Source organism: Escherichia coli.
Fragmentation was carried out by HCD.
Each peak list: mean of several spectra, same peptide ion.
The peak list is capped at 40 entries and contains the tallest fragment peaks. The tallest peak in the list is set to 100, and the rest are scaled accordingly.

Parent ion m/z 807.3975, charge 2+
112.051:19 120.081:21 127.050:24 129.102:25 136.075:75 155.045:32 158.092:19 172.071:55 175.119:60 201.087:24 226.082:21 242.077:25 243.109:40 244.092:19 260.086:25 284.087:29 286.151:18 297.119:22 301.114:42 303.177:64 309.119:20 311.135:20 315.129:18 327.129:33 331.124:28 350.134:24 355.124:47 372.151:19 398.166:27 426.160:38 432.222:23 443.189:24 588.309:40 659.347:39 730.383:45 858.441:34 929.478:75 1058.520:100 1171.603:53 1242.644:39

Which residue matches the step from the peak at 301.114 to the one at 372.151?
The difference is 71.037, which corresponds to alanine (A), residue mass 71.037.

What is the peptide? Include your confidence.
#1 GNEAAIEAQAAGVEQR: 99%

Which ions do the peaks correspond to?
155.045  b(2)-NH3
158.092  y(1)-NH3
172.071  b(2)
175.119  y(1)
201.087  int EA
226.082  int NE-H2O
244.092  int NE
284.087  b(3)-NH3
286.151  y(2)-NH3
297.119  int NEA-H2O
301.114  b(3)
303.177  y(2)
315.129  int NEA
355.124  b(4)-NH3
372.151  b(4)
426.160  b(5)-NH3
432.222  y(3)
443.189  b(5)
588.309  y(5)
659.347  y(6)
730.383  y(7)
858.441  y(8)
929.478  y(9)
1058.520  y(10)
1171.603  y(11)
1242.644  y(12)